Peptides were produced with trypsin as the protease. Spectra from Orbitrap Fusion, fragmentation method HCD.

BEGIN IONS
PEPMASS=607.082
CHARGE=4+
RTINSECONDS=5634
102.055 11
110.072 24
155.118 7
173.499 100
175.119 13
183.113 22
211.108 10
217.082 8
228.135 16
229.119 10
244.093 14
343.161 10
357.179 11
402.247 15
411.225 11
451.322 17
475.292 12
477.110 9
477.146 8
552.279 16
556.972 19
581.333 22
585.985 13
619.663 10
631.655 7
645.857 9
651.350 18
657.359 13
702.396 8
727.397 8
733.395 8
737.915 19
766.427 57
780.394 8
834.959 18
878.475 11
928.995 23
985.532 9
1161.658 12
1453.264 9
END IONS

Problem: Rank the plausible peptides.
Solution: {"LNEVITSHGAIEPDK[TMTpro]DNIR": "almost certain, 99%"}

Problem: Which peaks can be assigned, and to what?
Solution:
immonium E: 102.055
immonium H: 110.072
y1: 175.119
b2-NH3: 211.108
b2: 228.135
internal EV: 229.119
internal NE: 244.093
internal NEV: 343.161
b3: 357.179
y3: 402.247
internal AIEP: 411.225
y5++: 475.292
y12+++: 556.972
y7++: 581.333
y13+++: 585.985
y14+++: 619.663
y8++: 645.857
y15+++: 657.359
y9++: 702.396
y17+++: 733.395
y10++: 737.915
y11++: 766.427
y12++: 834.959
y13++: 878.475
y14++: 928.995
y15++: 985.532
y7: 1161.658

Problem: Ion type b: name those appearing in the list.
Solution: b2 and b3.

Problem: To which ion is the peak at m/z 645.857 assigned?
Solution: The peak at m/z 645.857 comes from y8++, that is, the last 8 residues (EPDKDNIR), charge 2+.